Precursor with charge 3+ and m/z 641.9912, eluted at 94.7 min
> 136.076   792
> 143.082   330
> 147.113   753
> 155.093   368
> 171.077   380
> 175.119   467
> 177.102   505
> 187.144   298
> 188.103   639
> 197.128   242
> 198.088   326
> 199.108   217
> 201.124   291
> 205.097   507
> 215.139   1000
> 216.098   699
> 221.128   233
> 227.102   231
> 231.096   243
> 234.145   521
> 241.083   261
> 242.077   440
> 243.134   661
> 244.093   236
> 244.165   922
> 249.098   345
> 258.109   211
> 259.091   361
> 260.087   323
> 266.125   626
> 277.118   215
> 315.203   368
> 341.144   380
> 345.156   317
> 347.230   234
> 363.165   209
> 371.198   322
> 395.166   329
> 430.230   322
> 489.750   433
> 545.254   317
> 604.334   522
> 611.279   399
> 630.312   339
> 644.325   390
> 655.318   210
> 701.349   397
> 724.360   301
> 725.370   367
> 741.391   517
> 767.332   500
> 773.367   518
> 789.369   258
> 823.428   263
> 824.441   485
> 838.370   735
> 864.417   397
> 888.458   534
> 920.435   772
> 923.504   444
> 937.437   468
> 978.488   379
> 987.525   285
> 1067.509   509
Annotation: y1 (147.113); y2 (234.145); y3 (347.230); y6 (604.334); y7 (741.391); y7 2+ (371.198); y8 (888.458); y9 (987.525); b2 (266.125); b7 (767.332); b8 (838.370); b9 (937.437); b15 2+ (789.369); y7-NH3 (724.360); b2-NH3 (249.098); internal-ADA (258.109); internal-HAAD (395.166)
Putative peptide: HQLDSADAVVFHAADISK
Probability: 99%
Mods: none; Calculated mass: 1922.9486 Da; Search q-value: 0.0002; Taxon: Caenorhabditis elegans; Residues whose order the peaks leave open: H1-Q2, L3-D7, A13-D15
Probably co-isolated: NTFFEVDDAPK, charge 2, m/z 641.80; its peaks: b2 (216.098); y2 (244.165); y3 (315.203); b3 (363.165); y4 (430.230); y5 (545.254); y6 (644.325); y7 (773.367); y8 (920.435); y9 (1067.509)

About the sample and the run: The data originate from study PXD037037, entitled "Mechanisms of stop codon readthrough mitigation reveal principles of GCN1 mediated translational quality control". Species in the dataset: Caenorhabditis elegans and Homo sapiens. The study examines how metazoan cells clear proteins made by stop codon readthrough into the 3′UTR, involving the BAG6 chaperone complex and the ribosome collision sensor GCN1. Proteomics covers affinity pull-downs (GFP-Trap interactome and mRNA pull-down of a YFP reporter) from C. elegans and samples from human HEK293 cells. Worm lysates were used for GFP-Trap or UV-crosslinked biotinylated-probe mRNA pull-down. Bound proteins were digested on-bead with the iST kit (trypsin) and measured label-free on a Q Exactive HF. Enzyme: trypsin. Instrument: Q Exactive HF (fragmentation by HCD).